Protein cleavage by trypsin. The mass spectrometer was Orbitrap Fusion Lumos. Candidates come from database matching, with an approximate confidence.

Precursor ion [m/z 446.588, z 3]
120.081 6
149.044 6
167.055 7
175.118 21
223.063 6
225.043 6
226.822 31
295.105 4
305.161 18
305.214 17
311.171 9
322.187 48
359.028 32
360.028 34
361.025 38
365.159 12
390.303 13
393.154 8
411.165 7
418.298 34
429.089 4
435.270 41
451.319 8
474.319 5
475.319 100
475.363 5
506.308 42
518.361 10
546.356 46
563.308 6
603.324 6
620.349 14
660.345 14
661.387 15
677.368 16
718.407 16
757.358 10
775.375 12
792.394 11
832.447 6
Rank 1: [TMTpro]-LGADGNALFR
ID confidence: 0.99
Chemical formula: C53[13C]7H97N15[15N]2O17
Calculated monoisotopic mass: 1336.7424 Da
Explained intensity: 68%
Stretches of unproven order: none
Explained peaks: 120.081 imm F | 175.118 y1 | 305.161 y2-NH3 | 305.214 whole tag | 322.187 y2 | 390.303 a1 | 418.298 b1 | 435.270 y3 | 475.319 b2 | 506.308 y4 | 518.361 a3 | 546.356 b3 | 603.324 y5-NH3 | 620.349 y5 | 660.345 y6-NH3 | 661.387 b4 | 677.368 y6 | 718.407 b5 | 775.375 y7-NH3 | 792.394 y7 | 832.447 b6